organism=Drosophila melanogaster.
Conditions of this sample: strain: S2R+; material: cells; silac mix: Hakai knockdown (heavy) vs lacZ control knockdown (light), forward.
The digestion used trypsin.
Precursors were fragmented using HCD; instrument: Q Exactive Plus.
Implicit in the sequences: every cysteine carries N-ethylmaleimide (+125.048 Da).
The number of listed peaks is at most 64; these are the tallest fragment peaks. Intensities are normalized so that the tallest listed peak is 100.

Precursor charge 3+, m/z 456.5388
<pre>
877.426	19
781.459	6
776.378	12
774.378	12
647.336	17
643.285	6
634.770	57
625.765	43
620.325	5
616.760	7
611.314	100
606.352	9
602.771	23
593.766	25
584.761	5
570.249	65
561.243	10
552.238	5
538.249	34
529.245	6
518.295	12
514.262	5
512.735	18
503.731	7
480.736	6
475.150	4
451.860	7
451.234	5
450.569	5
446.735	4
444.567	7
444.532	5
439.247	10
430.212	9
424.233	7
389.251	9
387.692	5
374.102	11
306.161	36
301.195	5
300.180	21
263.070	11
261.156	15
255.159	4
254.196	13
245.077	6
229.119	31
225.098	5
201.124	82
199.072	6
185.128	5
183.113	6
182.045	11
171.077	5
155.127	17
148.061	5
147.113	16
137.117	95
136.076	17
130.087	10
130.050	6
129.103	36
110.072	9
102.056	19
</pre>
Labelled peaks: immonium E (102.06); y1-H2O (129.10); y1-NH3 (130.09); y1 (147.11); a2 (201.12); b2 (229.12); y2 (261.16); y3 (389.25); y7-H2O++ (430.21); y8-CH4SO++ (480.74); y8-H2O++ (503.73); y8++ (512.74); y4 (518.30); y9-CH4SO++ (538.25); y9-H2O++ (561.24); y9++ (570.25); y10-CH4SO++ (602.77); y10-H2O++ (625.77); y10++ (634.77); y5 (647.34); y6 (776.38); y7 (877.43)
Candidate: VEDM[Oxidation]TEEQ[Deamidated]KNK
Confidence in the match: 99%
Not ruled out: none found
PTMs: oxidation on M4 and deamidation on Q8
Precursor error: +1.7 ppm
Bonds covered: 10 of 10
Neutral mass: 1366.595 Da
Order taken from the database: none